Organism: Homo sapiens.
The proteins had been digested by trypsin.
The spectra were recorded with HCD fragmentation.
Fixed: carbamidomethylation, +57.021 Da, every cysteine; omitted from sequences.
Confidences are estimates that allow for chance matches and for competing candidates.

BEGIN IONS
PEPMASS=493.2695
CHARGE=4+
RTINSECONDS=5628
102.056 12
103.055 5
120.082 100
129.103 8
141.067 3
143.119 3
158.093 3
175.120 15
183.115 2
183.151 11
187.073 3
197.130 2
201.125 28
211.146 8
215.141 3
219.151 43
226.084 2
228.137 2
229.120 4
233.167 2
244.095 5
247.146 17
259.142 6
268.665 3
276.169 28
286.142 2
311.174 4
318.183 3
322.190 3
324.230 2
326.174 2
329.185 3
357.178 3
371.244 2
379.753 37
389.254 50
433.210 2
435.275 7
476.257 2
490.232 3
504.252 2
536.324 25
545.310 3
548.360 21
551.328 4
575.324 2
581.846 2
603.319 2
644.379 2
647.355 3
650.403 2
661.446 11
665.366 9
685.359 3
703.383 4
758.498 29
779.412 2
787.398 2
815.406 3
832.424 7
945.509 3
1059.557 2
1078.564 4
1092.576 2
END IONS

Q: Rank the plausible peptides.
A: FVADGIFKAELNEFLTR, 99%

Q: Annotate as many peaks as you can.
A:
| m/z | ion |
|---|---|
| 102.056 | immonium E |
| 120.082 | immonium F |
| 158.093 | y1-NH3 |
| 175.120 | y1 |
| 187.073 | int. AD |
| 197.130 | int. LT-H2O |
| 215.141 | int. LT |
| 219.151 | a2 |
| 226.084 | int. NE-H2O |
| 228.137 | int. LN |
| 244.095 | int. NE |
| 247.146 | b2 |
| 259.142 | y2-NH3 |
| 268.665 | y4(2+) |
| 276.169 | y2 |
| 286.142 | int. VAD |
| 311.174 | int. KAE-H2O |
| 318.183 | b3 |
| 329.185 | int. KAE |
| 357.178 | int. ELN |
| 371.244 | y3-H2O |
| 389.254 | y3 |
| 433.210 | b4 |
| 476.257 | int. FKAE |
| 490.232 | b5 |
| 504.252 | int. LNEF |
| 536.324 | y4 |
| 575.324 | a6 |
| 603.319 | b6 |
| 647.355 | y5-H2O |
| 665.366 | y5 |
| 779.412 | y6 |
| 1078.564 | b10 |
| 1092.576 | y9 |

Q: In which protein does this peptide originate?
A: Small ribosomal subunit protein uS3 (RPS3, P23396), residues 11 to 27.

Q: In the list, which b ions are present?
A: b2, b3, b4, b5, b6 and b10.